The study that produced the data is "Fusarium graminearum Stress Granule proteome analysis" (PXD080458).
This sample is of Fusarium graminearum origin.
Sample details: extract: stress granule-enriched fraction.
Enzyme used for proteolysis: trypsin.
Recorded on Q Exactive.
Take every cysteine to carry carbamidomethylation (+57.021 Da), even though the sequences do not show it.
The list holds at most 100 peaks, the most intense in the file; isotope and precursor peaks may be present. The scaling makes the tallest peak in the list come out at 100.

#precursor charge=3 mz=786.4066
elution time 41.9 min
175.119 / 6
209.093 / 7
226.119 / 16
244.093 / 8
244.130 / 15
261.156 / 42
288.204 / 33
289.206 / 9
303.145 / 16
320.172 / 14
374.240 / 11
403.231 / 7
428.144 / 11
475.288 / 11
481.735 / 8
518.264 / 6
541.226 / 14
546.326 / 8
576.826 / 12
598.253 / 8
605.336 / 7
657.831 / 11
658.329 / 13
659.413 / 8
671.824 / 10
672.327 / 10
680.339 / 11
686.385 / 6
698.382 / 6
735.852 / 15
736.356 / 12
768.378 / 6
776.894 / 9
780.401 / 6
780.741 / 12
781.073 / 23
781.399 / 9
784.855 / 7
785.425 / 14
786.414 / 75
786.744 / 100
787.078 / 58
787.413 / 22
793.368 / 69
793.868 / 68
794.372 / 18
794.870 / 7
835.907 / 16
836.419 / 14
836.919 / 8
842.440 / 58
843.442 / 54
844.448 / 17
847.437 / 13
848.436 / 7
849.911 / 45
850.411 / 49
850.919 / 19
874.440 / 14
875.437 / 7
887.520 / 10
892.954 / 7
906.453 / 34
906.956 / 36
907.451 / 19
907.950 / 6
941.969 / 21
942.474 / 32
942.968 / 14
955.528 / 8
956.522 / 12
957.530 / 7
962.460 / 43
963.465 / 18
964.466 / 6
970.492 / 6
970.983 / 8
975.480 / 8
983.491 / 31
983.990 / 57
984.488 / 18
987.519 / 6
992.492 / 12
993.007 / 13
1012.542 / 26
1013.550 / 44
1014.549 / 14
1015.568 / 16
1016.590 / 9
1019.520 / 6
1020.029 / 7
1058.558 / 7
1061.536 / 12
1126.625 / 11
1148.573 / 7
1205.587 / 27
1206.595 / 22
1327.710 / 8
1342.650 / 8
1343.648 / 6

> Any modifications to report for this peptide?
The answer is no.

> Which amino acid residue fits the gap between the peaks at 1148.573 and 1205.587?
For a gap of 57.014, the match is glycine (G), with residue mass 57.021.

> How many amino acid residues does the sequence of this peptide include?
A total of 21 residues.

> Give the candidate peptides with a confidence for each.
YRPTTLDDVSGHQDILATINK
How sure: 0.99

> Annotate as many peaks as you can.
244.130: y(2)-17
261.156: y(2)
303.145: b(2)-17
320.172: b(2)
374.240: y(3)
475.288: y(4)
481.735: b(8)^2
518.264: b(4)
546.326: y(5)
576.826: y(10)^2
605.336: y(11)^2
659.413: y(6)
671.824: b(12)^2
672.327: b(12)^2+i
698.382: y(13)^2
735.852: b(13)^2
736.356: b(13)^2+i
780.401: prec-18^3
780.741: prec-17^3
781.073: prec-17^3+i
786.414: prec^3
786.744: prec^3+i
787.078: prec^3+2i
787.413: prec^3+3i
793.368: b(14)^2
793.868: b(14)^2+i
794.372: b(14)^2+2i
794.870: b(14)^2+3i
847.437: b(7)
848.436: b(7)+i
849.911: b(15)^2
850.411: b(15)^2+i
850.919: b(15)^2+2i
887.520: y(8)
906.453: b(16)^2
906.956: b(16)^2+i
907.451: b(16)^2+2i
907.950: b(16)^2+3i
941.969: b(17)^2
942.474: b(17)^2+i
942.968: b(17)^2+2i
962.460: b(8)
963.465: b(8)+i
964.466: b(8)+2i
983.491: b(18)-18^2
983.990: b(18)-17^2
984.488: b(18)-17^2+i
992.492: b(18)^2
1015.568: y(9)
1019.520: y(19)^2
1020.029: y(19)^2+i
1061.536: b(9)
1148.573: b(10)
1205.587: b(11)
1206.595: b(11)+i
1342.650: b(12)
1343.648: b(12)+i
Probably mixed in: QDSNLGIGPAVDDIR (2+), giving y(1) 175.119, b(2) 244.093, y(2) 288.204, y(3) 403.231, y(8) 842.440, y(9) 955.528, y(10) 1012.542